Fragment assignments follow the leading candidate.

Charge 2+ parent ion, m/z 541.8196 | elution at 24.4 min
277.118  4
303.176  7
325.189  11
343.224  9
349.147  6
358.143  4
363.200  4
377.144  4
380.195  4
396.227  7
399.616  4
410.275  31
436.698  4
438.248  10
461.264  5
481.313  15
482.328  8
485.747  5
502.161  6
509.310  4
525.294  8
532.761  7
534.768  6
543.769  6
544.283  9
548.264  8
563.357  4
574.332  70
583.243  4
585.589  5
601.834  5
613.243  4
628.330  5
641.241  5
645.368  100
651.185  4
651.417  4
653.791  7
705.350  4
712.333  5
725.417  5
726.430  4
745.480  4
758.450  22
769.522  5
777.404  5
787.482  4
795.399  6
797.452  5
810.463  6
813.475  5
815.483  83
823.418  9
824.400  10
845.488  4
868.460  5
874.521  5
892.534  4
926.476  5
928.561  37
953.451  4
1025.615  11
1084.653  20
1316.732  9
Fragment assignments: 303.176 is y3 +GAR | 574.332 is y6 +GIT | 645.368 is y7 +A | 758.450 is y8 +I | 815.483 is y9 +G | 928.561 is y10 +L | 1025.615 is y11 +P | 325.189 is b4 | 509.310 is b6 +IA | 797.452 is y9-H2O | 481.313 is a6
Proposed sequence: GPLGIAGITGAR
Probability: 0.99
Chemical formula: C47H83N15O14
Calculated monoisotopic mass: 1081.6244 Da
Share of listed intensity explained: 52%
Species: Homo sapiens
Peptide ends: one end was not made by the enzyme
Order taken from the database: G7-T9, G10-R12

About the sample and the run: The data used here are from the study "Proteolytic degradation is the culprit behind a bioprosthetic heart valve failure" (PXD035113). Origin (species): Homo sapiens. For digestion, trypsin was used. Data acquired on maXis.